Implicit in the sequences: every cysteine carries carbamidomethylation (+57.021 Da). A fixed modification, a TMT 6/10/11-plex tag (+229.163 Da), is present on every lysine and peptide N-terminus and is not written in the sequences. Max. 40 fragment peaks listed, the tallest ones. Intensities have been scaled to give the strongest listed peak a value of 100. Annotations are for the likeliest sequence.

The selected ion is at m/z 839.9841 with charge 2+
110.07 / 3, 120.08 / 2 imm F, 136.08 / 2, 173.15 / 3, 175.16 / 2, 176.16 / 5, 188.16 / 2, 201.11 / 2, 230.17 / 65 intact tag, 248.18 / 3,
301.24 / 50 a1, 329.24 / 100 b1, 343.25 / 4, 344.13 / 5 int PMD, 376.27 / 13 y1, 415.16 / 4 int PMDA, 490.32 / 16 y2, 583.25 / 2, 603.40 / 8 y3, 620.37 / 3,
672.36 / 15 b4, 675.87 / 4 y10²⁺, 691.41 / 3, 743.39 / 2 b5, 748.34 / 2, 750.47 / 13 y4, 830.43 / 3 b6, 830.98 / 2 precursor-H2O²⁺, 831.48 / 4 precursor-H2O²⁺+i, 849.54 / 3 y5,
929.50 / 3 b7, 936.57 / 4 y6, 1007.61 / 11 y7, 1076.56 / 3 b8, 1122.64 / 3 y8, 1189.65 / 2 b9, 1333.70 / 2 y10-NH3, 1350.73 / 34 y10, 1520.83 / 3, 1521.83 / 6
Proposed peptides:
1. VPMDASVFINK - 0.99
Modified residues: only the fixed ones | Calculated mass: 1677.9530 Da | Intensity explained: 89% | Cleavages seen: 9 of 10 | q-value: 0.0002 | Observed mass: 1677.954 Da | Order taken from the database: P2-M3

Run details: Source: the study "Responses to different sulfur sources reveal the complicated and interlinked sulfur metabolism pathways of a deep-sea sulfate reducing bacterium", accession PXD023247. Sampled organism(s): Oceanidesulfovibrio marinus. Sample conditions: run type: fraction series; strain: CS1; material: cells. Proteins were proteolysed with trypsin. Instrument = Q Exactive Plus; fragmentation = HCD.